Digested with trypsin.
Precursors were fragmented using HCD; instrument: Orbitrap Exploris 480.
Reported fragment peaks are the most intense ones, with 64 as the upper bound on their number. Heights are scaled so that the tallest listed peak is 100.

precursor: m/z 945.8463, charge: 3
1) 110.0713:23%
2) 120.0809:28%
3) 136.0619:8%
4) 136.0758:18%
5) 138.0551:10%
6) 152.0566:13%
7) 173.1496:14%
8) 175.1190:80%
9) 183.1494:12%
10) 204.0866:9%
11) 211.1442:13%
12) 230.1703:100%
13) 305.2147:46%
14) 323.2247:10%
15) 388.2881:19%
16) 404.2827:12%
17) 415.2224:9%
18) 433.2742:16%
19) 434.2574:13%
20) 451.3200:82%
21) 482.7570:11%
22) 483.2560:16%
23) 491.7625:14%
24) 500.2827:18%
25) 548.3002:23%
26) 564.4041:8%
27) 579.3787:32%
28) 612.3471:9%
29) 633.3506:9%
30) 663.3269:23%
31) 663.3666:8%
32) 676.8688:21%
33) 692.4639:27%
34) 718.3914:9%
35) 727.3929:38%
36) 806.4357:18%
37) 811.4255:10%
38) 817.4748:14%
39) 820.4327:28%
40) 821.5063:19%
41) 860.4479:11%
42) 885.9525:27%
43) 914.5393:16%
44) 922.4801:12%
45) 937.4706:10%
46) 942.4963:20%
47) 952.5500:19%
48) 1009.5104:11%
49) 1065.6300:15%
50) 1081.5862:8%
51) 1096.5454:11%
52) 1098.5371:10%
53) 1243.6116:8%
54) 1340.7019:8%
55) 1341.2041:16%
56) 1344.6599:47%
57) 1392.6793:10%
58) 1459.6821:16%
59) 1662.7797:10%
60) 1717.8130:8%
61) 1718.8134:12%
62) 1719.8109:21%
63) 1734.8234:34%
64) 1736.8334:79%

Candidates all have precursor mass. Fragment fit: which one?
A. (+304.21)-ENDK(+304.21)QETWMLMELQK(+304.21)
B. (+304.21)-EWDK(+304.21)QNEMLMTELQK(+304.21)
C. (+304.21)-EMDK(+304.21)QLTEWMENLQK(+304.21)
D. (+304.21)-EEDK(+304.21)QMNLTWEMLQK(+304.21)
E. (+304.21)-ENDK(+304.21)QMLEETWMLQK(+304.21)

(+304.21)-ENDK(+304.21)QETWMLMELQK(+304.21), candidate A. Compare the matched b and y ions: 15 for A, 5 for B, 4 for C, 7 for D and 7 for E.

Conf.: very strong
Fragment annotation: {"y1": 451.3200, "whole tag": 305.2147, "b7++": 727.3929, "y2": 579.3787, "b8++": 820.4327, "b9++": 885.9525, "y3": 692.4639, "b2": 548.3002, "b3": 663.3269, "b6++": 676.8688, "b10++": 942.4963, "y4": 821.5063, "y5": 952.5500, "y6": 1065.6300, "b1": 434.2574, "b8-H2O++": 811.4255, "b7-H2O++": 718.3914, "b5++": 612.3471}
Likely also present: (+304.21)-QDTFSGTGFFPLDR [z=2] - y1 175.1190, y4 500.2827, y9 1009.5104, y10 1096.5454, b8 1098.5371, y11 1243.6116, y12 1344.6599, b10 1392.6793, y13 1459.6821